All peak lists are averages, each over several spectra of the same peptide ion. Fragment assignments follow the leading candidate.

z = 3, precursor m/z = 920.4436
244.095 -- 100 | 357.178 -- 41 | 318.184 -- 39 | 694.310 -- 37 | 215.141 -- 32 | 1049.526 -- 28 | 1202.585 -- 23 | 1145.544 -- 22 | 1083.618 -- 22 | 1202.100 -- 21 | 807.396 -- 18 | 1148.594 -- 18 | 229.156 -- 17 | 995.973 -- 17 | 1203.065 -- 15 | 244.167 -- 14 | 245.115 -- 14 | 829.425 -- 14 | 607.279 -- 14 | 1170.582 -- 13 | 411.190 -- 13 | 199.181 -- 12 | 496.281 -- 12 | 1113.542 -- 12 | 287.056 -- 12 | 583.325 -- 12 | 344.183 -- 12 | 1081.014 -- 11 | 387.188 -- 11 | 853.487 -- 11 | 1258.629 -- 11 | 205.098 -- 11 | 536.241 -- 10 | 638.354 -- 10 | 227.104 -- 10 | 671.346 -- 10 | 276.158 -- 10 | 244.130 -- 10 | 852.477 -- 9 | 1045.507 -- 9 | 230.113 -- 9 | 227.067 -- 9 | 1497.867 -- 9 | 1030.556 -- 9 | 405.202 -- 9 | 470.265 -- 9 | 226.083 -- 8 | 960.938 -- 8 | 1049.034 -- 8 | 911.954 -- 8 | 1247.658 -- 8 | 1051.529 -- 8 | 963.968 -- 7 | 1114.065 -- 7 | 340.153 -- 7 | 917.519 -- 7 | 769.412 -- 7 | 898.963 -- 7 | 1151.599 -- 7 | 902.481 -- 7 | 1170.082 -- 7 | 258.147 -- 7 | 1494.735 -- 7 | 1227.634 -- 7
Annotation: y2 276.16, y3 405.20, y4 536.24, y5 607.28, y6 694.31, y7 807.40, y9 1049.53, y10 1148.59, y11 1247.66, y18 2+ 995.97, y19 2+ 1045.51, y20 2+ 1081.01, y22 2+ 1202.10, y23 2+ 1258.63, b2 244.10, b3 357.18, b4 470.27, b7 769.41, b11 1145.54, y2-H2O 258.15, y3-H2O 387.19, y8-H2O 902.48, y18-CH4SO 2+ 963.97, y20-CH4SO 2+ 1049.03, y22-CH4SO 2+ 1170.08, b2-H2O 226.08, b2-NH3 227.07, b3-NH3 340.15, y22-CH4SO 2+ iso1 1170.58, y22 2+ iso1 1202.59
Peptide call: DQIIEAVAAM[Oxidation]SVMDVVELISAMEEK + a sodium ion in place of a proton (+21.982 Da) (site open) - fair, 65% or DQIIEAVAAMSVM[Oxidation]DVVELISAMEEK plus a sodium ion in place of a proton (+21.982 Da), site not determined - speculative, 30%
Positional isomers that this scan does not fully resolve.
Species: Escherichia coli

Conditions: Sample source (organism): Escherichia coli. Spectra were acquired by HCD fragmentation.